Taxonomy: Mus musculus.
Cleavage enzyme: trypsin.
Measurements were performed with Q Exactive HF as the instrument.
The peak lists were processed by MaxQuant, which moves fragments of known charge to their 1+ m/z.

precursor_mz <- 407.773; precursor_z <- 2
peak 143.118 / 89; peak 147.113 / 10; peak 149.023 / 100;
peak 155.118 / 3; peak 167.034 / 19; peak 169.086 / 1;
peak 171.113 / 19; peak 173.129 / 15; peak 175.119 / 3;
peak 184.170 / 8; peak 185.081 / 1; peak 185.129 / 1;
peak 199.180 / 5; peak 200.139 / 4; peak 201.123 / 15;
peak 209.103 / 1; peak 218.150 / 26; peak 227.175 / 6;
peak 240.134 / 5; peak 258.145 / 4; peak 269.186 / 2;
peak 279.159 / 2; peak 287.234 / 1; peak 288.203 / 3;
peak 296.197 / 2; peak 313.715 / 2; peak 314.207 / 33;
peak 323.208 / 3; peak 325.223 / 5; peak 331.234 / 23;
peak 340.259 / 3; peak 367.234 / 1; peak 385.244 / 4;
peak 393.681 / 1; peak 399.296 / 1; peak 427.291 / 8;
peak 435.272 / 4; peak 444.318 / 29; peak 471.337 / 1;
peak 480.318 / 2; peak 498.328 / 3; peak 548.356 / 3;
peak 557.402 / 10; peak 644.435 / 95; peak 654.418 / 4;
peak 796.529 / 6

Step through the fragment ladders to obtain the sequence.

The precursor has m/z 407.773 and charge 2+, which gives a neutral mass of 813.531 Da.

Starting from water plus a proton (19.018), the y series reads from the C-terminus:
y1 147.113: +128.095 = K
y2 218.150: +71.037 = A
y3 331.234: +113.084 = L/I
y4 444.318: +113.084 = L/I
y5 557.402: +113.084 = L/I
y6 644.435: +87.033 = S
Interval from the last y ion to the full peptide (MH+): 170.10 = perhaps A + V, or G + L/I (order unknown)

b ladder as read from the N-terminus, with a proton (1.007) as the base:
b2 171.113: +170.106 = perhaps A + V, or G + L/I (order unknown)
b3 258.145: +87.032 = S

From these steps alone: {170.106}SLLLAK. Each L may be isoleucine.

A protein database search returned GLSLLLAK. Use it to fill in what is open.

The gap of 170.106 is GL, calculated 170.106.
Total: 813.532 Da calculated, 813.531 Da from the precursor.

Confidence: 99%
Marked peaks:
147.113	y(1)
218.150	y(2)
331.234	y(3)
444.318	y(4)
557.402	y(5)
644.435	y(6)
171.113	b(2)
258.145	b(3)
200.139	y(2)-18
201.123	y(2)-17
314.207	y(3)-17
427.291	y(4)-17
313.715	y(6)-18^2
240.134	b(3)-18
143.118	a(2)
185.129	int LA
199.180	int LL-28
227.175	int LL
340.259	int LLL